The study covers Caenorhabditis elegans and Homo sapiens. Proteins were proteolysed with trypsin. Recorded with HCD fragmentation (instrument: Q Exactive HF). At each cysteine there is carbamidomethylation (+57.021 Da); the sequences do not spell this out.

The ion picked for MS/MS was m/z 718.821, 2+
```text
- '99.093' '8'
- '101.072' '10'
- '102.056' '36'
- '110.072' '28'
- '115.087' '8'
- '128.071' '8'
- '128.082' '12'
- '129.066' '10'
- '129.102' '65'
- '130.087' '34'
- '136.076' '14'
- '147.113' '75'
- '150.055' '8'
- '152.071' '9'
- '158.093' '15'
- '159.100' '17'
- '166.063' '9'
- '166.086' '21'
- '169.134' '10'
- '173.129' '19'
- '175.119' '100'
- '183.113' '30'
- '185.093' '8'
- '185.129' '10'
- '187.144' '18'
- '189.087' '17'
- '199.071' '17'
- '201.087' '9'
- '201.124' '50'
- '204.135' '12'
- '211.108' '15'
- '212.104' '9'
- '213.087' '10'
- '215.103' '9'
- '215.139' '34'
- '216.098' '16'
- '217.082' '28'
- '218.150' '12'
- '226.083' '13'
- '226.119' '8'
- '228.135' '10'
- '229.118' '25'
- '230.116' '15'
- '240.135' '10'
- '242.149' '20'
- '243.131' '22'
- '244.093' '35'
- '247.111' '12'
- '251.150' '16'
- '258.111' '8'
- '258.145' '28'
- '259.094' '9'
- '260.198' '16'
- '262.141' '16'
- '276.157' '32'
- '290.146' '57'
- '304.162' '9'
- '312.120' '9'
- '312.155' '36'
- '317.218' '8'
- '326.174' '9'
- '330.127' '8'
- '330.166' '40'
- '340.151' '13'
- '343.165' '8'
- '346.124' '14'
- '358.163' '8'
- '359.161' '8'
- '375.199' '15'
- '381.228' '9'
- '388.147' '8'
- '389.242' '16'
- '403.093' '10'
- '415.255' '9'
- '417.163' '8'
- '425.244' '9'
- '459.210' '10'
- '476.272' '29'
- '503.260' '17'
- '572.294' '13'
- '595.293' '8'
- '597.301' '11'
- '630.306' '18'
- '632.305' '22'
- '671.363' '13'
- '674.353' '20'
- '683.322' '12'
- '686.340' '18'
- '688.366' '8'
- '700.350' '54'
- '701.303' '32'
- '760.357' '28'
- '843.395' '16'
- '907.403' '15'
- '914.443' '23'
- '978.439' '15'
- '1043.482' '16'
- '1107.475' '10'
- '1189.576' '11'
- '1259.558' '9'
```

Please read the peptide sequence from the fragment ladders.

The precursor ion at m/z 718.821 carries charge 2+, so its neutral mass is 1435.627 Da.

Stepping through the y ions from the C-terminus, beginning from water plus a proton (19.018):
y1 175.119: +156.101 = R
y2 304.162: +129.043 = E
y3 375.199: +71.037 = A
y4 503.260: +128.061 = Q
y5 632.305: +129.045 = E
y6 760.357: +128.052 = Q
y7 907.403: +147.046 = M(+15.99)
y8 978.439: +71.036 = A
y9 1107.475: +129.036 = E
Step from the last y ion to MH+: 329.16 = a gap of unknown composition

Start at 1.007 (a proton) and follow the b series from the N-terminus:
b2 201.124: +200.117 = perhaps L/I + S, or T + V (order unknown)
b3 330.166: +129.042 = E
b4 459.210: +129.044 = E

Combined: {200.117}EEAM[+15.9949]QEQAER. These steps give only the mass of each gap.

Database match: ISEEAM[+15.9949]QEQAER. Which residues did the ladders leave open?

The gap of 200.117 is IS, calculated 200.116.
Total: 1435.625 Da calculated, 1435.627 Da from the precursor.

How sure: 99%
Explained peaks: y1 (175.119); y2 (304.162); y3 (375.199); y4 (503.260); y5 (632.305); y6 (760.357); y7 (907.403); y8 (978.439); y9 (1107.475); b2 (201.124); b3 (330.166); b4 (459.210); y1-17 (158.093); y7-64 (843.395); y9-64 (1043.482); y11-64 (1259.558); b2-18 (183.113); b3-18 (312.155); a2 (173.129); int SEE (346.124); int SEEA (417.163); Q immonium (101.072); E immonium (102.056)